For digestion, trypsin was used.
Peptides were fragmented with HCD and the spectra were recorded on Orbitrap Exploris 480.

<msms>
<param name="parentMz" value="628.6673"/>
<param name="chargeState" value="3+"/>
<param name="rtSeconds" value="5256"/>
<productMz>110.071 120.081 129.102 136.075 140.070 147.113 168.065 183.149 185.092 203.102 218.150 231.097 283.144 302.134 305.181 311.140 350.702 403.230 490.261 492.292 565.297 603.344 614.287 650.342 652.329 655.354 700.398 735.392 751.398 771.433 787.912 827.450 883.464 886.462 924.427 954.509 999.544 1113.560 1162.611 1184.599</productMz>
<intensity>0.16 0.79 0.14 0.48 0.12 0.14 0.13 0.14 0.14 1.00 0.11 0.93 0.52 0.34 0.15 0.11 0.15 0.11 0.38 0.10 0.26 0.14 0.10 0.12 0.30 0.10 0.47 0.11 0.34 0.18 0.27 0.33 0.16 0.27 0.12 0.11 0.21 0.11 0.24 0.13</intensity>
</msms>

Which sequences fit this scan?
TEALGLHYLDAPISGGAAK
Posterior probability: 99%

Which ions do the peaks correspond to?
147.113 = y1, 218.150 = y2, 403.230 = y5, 490.261 = y6, 603.344 = y7, 700.398 = y8, 350.702 = y8^2+, 771.433 = y9, 886.462 = y10, 999.544 = y11, 1162.611 = y12, 650.342 = y13^2+, 735.392 = y15^2+, 827.450 = y17^2+, 231.097 = b2, 302.134 = b3, 1113.560 = b10, 1184.599 = b11, 129.102 = y1-H2O, 883.464 = y18-NH3^2+, 203.102 = a2, 110.071 = Imm-H, 136.075 = Imm-Y
Looks chimeric with: FYDLNRDPIVSPYTGK, 3+, precursor 628.99. Ions: 305.181 = y3, 311.140 = b2, 565.297 = y5, 652.329 = y6, 751.398 = y7